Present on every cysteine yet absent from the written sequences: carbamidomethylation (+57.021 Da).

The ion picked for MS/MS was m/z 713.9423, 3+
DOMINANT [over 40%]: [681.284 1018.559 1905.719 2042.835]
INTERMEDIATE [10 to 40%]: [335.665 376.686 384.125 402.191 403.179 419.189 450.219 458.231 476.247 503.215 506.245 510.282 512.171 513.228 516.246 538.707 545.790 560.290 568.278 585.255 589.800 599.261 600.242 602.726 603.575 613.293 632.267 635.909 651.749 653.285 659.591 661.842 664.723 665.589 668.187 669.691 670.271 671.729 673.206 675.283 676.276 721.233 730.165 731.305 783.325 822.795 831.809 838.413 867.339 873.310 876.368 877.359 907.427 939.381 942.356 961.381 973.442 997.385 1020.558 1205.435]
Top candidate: FSGWY(+79.97)DADLS(+79.97)PAGHEEAK, probability 0.85
Theoretical neutral mass: 2138.8024 Da; Bond coverage: 8 of 17; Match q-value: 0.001; Protein's organism: Homo sapiens; Residues whose order the peaks leave open: F1-S2, G3-W4, D6-L9, P11-A12, E15-K18
Peak identities: 335.665 -> y6^2, 458.231 -> y4-18, 476.247 -> y4, 503.215 -> y9^2, 568.278 -> y11-98^2, 613.293 -> y5, 635.909 -> y16^3, 653.285 -> y6-17, 681.284 -> p-98^3, 721.233 -> b5, 822.795 -> y14-18^2, 831.809 -> y14^2, 838.413 -> y8, 907.427 -> y9-98, 1905.719 -> y16

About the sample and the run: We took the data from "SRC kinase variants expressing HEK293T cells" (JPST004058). Origin (species): Homo sapiens. Sample details: strain: HEK293T; material: cell lysate; extract: TiO2 phosphopeptide enrichment. Protein cleavage by trypsin.